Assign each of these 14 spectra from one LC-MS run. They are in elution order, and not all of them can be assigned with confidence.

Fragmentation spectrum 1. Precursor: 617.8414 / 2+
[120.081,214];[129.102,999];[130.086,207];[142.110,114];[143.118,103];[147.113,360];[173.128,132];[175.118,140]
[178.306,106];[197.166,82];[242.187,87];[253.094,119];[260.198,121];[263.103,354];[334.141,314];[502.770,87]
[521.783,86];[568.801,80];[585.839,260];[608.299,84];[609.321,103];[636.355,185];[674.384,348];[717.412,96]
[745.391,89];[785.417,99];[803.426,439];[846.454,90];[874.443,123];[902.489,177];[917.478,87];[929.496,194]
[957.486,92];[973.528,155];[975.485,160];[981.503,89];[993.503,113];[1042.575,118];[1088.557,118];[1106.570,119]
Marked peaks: -
Sequence: no confident match

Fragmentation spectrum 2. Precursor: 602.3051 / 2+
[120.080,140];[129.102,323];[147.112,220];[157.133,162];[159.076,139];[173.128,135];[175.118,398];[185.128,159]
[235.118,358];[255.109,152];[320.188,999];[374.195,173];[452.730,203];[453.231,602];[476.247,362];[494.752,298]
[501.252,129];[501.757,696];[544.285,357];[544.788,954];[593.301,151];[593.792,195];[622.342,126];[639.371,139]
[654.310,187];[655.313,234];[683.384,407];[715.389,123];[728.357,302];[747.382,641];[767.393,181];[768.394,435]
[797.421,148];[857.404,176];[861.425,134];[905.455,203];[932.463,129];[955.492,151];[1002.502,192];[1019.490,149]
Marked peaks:
175.118 → y1 +R
476.247 → y4 +EAT
932.463 → y8
544.788 → y9²⁺ +R
728.357 → b6
857.404 → b7 +E
255.109 → b2-NH3
593.301 → p-H2O²⁺
593.792 → p-NH3²⁺
Sequence: N[Deamidated]REVLDEATR (0.99)
Formula: C48H82N16O20; Precursor mass error: +5.4 ppm; Intensity explained: 25%; Stretches of unproven order: E3-D6, A8-T9

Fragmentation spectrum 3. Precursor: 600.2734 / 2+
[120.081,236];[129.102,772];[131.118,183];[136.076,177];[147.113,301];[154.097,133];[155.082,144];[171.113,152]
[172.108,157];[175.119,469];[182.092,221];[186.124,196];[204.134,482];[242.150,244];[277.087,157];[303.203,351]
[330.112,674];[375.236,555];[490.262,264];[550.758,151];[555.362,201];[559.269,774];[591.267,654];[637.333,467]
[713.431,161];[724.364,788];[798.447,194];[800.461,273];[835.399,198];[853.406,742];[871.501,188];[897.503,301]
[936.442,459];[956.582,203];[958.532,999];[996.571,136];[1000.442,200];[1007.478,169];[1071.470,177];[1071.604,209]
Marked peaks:
175.119 → y1 +R
375.236 → y3 +SI
490.262 → y4 +N[Deamidated]
637.333 → y5 +F
724.364 → y6 +S
853.406 → y7 +E
1000.442 → y8 +M[Oxidation]
1071.470 → y9 +A
835.399 → y7-H2O
936.442 → y8-CH4SO
1007.478 → y9-CH4SO
182.092 → b2-H2O
330.112 → b3-NH3
172.108 → a2
591.267 → p-H2O²⁺
277.087 → int(M[Oxidation]E)
120.081 → immonium F
Sequence: QAM[Oxidation]ESFN[Deamidated]SIR (0.99)
Formula: C49H78N14O19S; Precursor mass error: +2.8 ppm; Intensity explained: 49%; Stretches of unproven order: S8-I9

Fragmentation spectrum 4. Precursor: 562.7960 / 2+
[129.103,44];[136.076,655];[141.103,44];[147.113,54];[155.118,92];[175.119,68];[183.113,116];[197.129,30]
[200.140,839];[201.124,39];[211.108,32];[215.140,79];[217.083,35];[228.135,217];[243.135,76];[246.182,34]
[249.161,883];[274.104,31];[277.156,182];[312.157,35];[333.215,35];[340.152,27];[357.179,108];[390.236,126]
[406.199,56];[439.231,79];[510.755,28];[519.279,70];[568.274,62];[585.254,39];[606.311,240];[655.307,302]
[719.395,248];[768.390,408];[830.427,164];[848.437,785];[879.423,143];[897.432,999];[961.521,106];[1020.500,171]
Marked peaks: -
Sequence: none found

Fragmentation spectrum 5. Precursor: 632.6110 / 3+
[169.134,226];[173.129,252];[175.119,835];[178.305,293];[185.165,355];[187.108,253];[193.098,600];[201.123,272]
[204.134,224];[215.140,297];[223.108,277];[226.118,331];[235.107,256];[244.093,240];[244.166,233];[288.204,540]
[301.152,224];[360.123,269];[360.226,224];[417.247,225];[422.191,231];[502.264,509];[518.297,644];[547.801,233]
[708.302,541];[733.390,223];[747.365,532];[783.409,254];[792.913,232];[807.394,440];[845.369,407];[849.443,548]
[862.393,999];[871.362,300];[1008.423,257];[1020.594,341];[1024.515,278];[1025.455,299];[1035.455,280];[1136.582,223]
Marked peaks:
175.119 → y1 +R
288.204 → y2 +L
417.247 → y3 +E
518.297 → y4 +T
747.365 → y6 +NN[Deamidated]
862.393 → y7 +D
1025.455 → y8 +Y
708.302 → b6
871.362 → b7 +Y
845.369 → y7-NH3
1008.423 → y8-NH3
193.098 → a2
360.123 → int(PM[Oxidation]D)
Sequence: GYKPM[Oxidation]DYYDNN[Deamidated]TELR (0.85); else GYKPM[Oxidation]DYYDN[Deamidated]NTELR (0.15)
Formula: C82H118N20O30S; Precursor mass error: +3.6 ppm; Intensity explained: 45%; Stretches of unproven order: G1-D6, N10-N11

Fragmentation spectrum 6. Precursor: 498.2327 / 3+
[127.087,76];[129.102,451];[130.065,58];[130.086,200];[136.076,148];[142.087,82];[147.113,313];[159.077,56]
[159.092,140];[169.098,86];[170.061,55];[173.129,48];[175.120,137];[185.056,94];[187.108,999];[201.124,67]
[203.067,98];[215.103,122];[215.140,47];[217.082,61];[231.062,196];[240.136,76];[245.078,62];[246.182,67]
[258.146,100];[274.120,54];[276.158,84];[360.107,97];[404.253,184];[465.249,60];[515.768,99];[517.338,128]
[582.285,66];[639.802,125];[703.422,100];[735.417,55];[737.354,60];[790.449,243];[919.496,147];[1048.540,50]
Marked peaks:
147.113 → y1 +K
276.158 → y2 +E
517.338 → y4 +VK[Methyl]
703.422 → y5 +W
790.449 → y6 +S
919.496 → y7 +E
1048.540 → y8 +E
582.285 → y9²⁺ +D
639.802 → y10²⁺ +D
215.103 → b2 +DV
129.102 → y1-H2O
130.086 → y1-NH3
258.146 → y2-H2O
201.124 → y3-NH3²⁺
515.768 → y8-H2O²⁺
187.108 → a2
203.067 → int(DD-CO)
217.082 → int(ES)
231.062 → int(DD)
245.078 → int(DE)
274.120 → int(SW)
360.107 → int(DDE)
159.092 → immonium W
Sequence: DVDDEESWVK[Methyl]EK (0.45)

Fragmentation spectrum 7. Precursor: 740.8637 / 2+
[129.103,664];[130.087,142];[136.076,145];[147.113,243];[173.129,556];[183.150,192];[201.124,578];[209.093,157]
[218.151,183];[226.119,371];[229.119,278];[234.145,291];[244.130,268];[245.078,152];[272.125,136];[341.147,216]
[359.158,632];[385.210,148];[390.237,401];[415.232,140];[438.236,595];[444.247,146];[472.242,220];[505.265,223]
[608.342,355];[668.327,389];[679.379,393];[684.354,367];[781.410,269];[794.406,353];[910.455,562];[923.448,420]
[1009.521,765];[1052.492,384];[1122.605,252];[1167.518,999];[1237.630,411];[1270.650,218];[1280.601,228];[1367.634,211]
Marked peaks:
147.113 → y1 +K
218.151 → y2 +A
438.236 → y4 +GY
608.342 → y6 +GI
679.379 → y7 +A
794.406 → y8 +N[Deamidated]
923.448 → y9 +E
1052.492 → y10 +E
1167.518 → y11 +N[Deamidated]
1280.601 → y12 +I
1367.634 → y13 +S
201.124 → b2 +LS
129.103 → y1-H2O
130.087 → y1-NH3
173.129 → a2
229.119 → int(IN[Deamidated])
245.078 → int(N[Deamidated]E)
136.076 → immonium Y
Sequence: LSIN[Deamidated]EEN[Deamidated]AGIGYAK (0.98)
Formula: C64H101N15O25; Precursor mass error: +2.4 ppm; Intensity explained: 50%; Stretches of unproven order: G9-I10, G11-Y12

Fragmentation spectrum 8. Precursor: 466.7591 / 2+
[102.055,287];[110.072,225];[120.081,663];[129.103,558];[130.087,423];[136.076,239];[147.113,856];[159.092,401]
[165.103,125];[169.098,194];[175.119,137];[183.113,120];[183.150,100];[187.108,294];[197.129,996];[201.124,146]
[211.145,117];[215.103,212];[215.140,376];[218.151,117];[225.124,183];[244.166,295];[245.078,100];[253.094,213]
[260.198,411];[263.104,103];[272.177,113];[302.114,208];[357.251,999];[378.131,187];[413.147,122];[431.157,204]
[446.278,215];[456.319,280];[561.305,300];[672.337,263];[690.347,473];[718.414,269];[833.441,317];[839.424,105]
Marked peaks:
147.113 → y1 +K
260.198 → y2 +I
357.251 → y3 +P
456.319 → y4 +V
718.414 → y6 +FN[Deamidated]
833.441 → y7 +D
215.103 → b2 +VD
129.103 → y1-H2O
130.087 → y1-NH3
187.108 → a2
378.131 → int(DFN[Deamidated])
120.081 → immonium F
Sequence: VDFN[Deamidated]VPIK (0.98)
Formula: C44H69N9O13; Precursor mass error: +2.3 ppm; Intensity explained: 46%; Stretches of unproven order: F3-N4

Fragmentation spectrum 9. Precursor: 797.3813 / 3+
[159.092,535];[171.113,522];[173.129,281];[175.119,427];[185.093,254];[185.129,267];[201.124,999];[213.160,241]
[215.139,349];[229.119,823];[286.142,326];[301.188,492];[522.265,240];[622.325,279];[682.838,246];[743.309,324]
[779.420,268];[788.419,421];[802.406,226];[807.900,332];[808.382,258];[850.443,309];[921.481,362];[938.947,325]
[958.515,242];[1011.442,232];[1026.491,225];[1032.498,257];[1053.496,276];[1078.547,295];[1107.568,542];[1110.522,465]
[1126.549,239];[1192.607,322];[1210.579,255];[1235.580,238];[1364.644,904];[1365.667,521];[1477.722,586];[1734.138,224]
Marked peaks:
1192.607 → y11
1364.644 → y13 +GD
682.838 → y13²⁺
807.900 → y15²⁺ +HI
938.947 → y17²⁺ +DF
1110.522 → y20²⁺ +DDL
171.113 → b2 +GI
286.142 → b3 +D
1026.491 → b9
301.188 → y3-H2O
522.265 → y5-NH3
Sequence: GIDDLDFHIGDEAIDKPGYATK (0.60)

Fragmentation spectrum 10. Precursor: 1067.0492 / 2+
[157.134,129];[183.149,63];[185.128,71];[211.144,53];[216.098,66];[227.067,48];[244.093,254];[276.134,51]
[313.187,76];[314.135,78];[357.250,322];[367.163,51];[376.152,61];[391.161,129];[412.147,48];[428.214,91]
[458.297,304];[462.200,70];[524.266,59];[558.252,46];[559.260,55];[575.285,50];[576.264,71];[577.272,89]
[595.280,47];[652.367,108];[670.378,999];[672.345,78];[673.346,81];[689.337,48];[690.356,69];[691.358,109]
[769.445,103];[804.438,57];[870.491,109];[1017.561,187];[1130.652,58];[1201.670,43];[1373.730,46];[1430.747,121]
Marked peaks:
357.250 → y3 +PIK
458.297 → y4 +T
670.378 → y6 +PN[Deamidated]
769.445 → y7 +V
870.491 → y8 +T
1017.561 → y9 +F
1130.652 → y10 +I
1201.670 → y11 +A
1373.730 → y13 +GN[Deamidated]
1430.747 → y14 +G
185.128 → b2 +AL
313.187 → b3 +Q
652.367 → y6-H2O
157.134 → a2
183.149 → int(PI-CO)
211.144 → int(PI)
244.093 → int(EGG)
314.135 → int(PN[Deamidated]T)
391.161 → int(NFE)
Sequence: ALQNFEGGN[Deamidated]AIFTVPN[Deamidated]TPIK (0.70); else ALQN[Deamidated]FEGGNAIFTVPN[Deamidated]TPIK (0.25)

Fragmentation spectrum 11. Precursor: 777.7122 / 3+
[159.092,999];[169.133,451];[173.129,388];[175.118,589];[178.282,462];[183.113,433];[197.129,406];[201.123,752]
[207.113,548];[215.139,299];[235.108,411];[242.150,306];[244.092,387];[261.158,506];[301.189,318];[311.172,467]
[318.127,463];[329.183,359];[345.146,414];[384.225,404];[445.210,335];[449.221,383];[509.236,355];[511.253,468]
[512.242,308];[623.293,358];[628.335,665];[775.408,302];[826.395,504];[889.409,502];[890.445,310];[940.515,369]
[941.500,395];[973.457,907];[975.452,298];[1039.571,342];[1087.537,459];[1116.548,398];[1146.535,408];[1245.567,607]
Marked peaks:
261.158 → y2 +NK
511.253 → y4 +SY
826.395 → y7 +DSI
973.457 → y8 +F
197.129 → b2 +VP
889.409 → b8
445.210 → b8²⁺
1116.548 → b10 +IN
1245.567 → b11 +E
623.293 → b11²⁺
169.133 → a2
Sequence: VPVN[Deamidated]HPDEINEIFDSISYNK (0.85)
Formula: C104H155N25O36; Precursor mass error: +3.5 ppm; Intensity explained: 30%; Stretches of unproven order: V1-P2, V3-E8, I9-N10, D14-I16, S17-Y18, N19-K20

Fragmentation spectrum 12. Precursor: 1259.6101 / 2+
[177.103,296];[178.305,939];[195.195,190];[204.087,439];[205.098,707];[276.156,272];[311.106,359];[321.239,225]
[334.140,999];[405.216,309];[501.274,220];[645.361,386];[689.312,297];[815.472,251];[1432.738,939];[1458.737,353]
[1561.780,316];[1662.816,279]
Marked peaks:
276.156 → y2 +KE
645.361 → y5 +QQL
815.472 → y7 +AV
1432.738 → y12
1561.780 → y13 +E
1662.816 → y14 +T
205.098 → b2 +GF
334.140 → b3 +E
177.103 → a2
311.106 → int(YM[Oxidation])
689.312 → int(PIDEYA)
Sequence: GFEVLYM[Oxidation]TEPIDEYAVQQLKE (0.90)
Formula: C114H172N24O38S; Precursor mass error: +2.8 ppm; Intensity explained: 66%; Termini: one end was not made by the enzyme; Stretches of unproven order: G1-F2, V4-M7, P10-Y14, A15-V16, Q17-L19, K20-E21

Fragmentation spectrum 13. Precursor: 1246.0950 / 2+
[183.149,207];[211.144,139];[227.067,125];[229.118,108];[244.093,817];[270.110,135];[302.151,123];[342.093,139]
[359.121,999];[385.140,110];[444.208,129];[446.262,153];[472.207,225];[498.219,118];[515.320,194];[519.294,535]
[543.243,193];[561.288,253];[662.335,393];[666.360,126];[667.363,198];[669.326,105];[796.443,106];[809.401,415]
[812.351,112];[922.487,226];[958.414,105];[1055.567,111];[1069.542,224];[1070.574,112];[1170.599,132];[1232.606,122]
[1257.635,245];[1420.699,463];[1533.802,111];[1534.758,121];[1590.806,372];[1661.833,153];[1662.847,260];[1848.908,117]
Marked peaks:
446.262 → y4
561.288 → y5 +D
662.335 → y6 +T
809.401 → y7 +F
922.487 → y8 +L
1069.542 → y9 +F
1170.599 → y10 +T
1257.635 → y11 +S
1420.699 → y12 +Y
1534.758 → y13 +N
244.093 → b2 +NE
472.207 → b4 +EV
543.243 → b5 +A
227.067 → b2-NH3
444.208 → a4
229.118 → int(EV)
Sequence: NEEVAADVAGNYSTFLFTDEAVK via the M+1 peak (0.98)
Formula: C110H164N26O40; Intensity explained: 47%; Stretches of unproven order: N1-E2, E3-V4, A6-G10, E20-K23

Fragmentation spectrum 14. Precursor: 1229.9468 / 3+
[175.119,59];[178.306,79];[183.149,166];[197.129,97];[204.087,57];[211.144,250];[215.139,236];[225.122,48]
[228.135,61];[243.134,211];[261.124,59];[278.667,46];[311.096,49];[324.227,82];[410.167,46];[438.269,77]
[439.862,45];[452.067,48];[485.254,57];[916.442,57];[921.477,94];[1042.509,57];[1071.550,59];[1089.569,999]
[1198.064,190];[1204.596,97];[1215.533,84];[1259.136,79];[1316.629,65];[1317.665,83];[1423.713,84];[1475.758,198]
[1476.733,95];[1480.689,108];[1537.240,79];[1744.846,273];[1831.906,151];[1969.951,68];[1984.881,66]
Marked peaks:
175.119 → y1 +R
921.477 → y8
1089.569 → y10 +PA
1204.596 → y11 +D
1317.665 → y12 +I
1475.758 → y14 +GT
1744.846 → y17 +PGD
1831.906 → y18 +S
916.442 → y18²⁺
243.134 → b2 +EL
1071.550 → y10-H2O
225.122 → b2-H2O
215.139 → a2
183.149 → int(PL-CO)
211.144 → int(PL)
228.135 → int(LN)
261.124 → int(YP)
324.227 → int(PLL)
438.269 → int(PLLN)
Sequence: ELYPLLNVDDLYGTLHSPGDGTIDPASWATSLTR (0.90)
Formula: C165H251N41O55; Precursor mass error: +2.2 ppm; Intensity explained: 69%; Stretches of unproven order: E1-L2, Y3-H16, P18-D20, G21-T22, P25-A26, S27-T33

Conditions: Sample conditions: organism: Pseudodiploria clivosa; material: coral nubbin (tissue with skeleton). Digest: trypsin. Instrument: Orbitrap Fusion Lumos.